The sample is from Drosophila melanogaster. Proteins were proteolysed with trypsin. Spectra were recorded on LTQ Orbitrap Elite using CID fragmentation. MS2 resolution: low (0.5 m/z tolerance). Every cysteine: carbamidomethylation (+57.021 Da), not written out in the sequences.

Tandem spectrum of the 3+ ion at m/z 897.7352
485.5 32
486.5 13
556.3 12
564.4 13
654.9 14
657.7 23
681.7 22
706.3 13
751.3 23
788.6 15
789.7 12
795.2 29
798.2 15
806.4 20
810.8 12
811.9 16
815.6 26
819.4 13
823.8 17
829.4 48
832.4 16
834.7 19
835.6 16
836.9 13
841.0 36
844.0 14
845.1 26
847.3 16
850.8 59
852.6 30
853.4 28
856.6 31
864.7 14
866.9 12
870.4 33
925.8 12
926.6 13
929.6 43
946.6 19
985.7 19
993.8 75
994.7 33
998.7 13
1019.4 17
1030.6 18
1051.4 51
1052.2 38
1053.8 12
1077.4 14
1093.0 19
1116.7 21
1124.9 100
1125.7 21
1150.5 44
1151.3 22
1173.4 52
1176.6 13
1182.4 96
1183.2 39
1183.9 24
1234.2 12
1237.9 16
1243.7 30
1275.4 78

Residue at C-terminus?
The residue is lysine (K).

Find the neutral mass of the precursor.
2690.184 Da; that is (m/z − 1.00728) times 3.

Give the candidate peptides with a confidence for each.
AAGEDM[+15.9949]DELDEDALM[+15.9949]QDEPVPIKK [0.99]

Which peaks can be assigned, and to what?
y4 485.5
y4 13C 486.5
b7 706.3
y20 3+ 788.6
y22 3+ 850.8
y17 2+ 993.8
y18 2+ 1051.4
y19 2+ 1124.9
y20 2+ 1182.4
y22 2+ 1275.4